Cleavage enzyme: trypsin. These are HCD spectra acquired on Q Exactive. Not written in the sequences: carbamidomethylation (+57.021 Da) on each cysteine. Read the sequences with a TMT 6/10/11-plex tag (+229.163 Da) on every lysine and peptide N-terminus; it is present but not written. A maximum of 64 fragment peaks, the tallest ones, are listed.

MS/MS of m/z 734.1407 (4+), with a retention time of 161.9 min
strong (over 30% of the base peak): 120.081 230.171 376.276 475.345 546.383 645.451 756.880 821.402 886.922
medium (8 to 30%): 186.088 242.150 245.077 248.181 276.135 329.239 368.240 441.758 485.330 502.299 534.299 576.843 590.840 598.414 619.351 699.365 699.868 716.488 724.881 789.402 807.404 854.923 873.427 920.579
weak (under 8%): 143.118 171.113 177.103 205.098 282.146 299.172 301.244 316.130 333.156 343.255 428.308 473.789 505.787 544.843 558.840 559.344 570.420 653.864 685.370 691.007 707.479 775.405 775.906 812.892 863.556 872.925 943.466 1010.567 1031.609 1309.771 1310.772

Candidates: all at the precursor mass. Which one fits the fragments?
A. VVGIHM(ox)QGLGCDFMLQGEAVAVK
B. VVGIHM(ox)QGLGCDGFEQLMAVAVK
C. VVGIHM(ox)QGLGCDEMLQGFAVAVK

C
The b and y ions that match come to 18 for A, 19 for B and 23 for C.

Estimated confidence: confident, 99%
What each peak is: 546.383 y3 | 821.402 b13++ | 376.276 y1 | 475.345 y2 | 230.171 intact tag | 756.880 b12++ | 645.451 y4 | 886.922 b14++ | 120.081 immonium F | 716.488 y5 | 590.840 b9++ | 598.414 b4 | 534.299 b8++ | 619.351 b10++ | 329.239 b1 | 485.330 b3 | 920.579 y7 | 368.240 b5++ | 242.150 int LQ | 699.868 b11++ M+1 | 186.088 int QG | 699.365 b11++ | 245.077 int DE | 441.758 b6++ | 276.135 int GFA | 205.098 int GF | 570.420 a4 | 143.118 int GI-CO | 428.308 b2 | 505.787 b7++ | 1010.567 b7 | 171.113 int GI | 177.103 int GF-CO | 299.172 int QGL | 333.156 int QGF | 943.466 b15++ | 812.892 b13-NH3++ | 301.244 a1 | 863.556 y6 | 1031.609 y8-NH3